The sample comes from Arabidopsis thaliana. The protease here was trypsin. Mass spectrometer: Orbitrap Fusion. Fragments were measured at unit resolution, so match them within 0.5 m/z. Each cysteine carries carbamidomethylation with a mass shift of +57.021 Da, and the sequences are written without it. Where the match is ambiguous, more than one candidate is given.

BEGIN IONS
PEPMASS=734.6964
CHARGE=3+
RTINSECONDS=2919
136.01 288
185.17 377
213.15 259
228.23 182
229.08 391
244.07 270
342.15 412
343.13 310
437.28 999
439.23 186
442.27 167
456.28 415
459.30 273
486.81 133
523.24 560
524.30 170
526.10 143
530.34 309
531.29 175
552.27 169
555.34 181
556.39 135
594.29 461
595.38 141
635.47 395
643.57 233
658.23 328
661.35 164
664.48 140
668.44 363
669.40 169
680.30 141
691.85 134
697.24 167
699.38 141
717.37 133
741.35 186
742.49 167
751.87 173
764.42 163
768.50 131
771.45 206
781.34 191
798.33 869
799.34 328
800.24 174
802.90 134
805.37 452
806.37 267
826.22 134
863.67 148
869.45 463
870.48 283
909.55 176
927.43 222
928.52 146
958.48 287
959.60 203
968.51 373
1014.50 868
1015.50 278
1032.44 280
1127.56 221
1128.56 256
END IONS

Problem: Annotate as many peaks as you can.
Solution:
- 523.24: y5
- 594.29: y6 +A
- 741.35: y7 +F
- 798.33: y8 +G
- 869.45: y9 +A
- 1032.44: y10 +Y
- 213.15: b2 +VL
- 456.28: b4 +NE
- 555.34: b5 +V
- 668.44: b6 +L
- 909.55: b8 +LQ
- 805.37: b14++
- 1014.50: b19++
- 781.34: y8-NH3
- 439.23: b4-NH3
- 185.17: a2
- 136.01: imm(Y)
- 524.30: y5 13C
- 595.38: y6 13C
- 669.40: b6 13C
- 799.34: y8 13C
- 870.48: y9 13C

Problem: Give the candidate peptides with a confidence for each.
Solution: VLNEVLLQNM[Oxidation]YAGFAGSM[Oxidation]GR (0.99)

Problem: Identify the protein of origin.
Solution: Lectin-like protein At3g16530 (At3g16530, Q9LK72), residues 238 to 257 (shared; other genes: 3).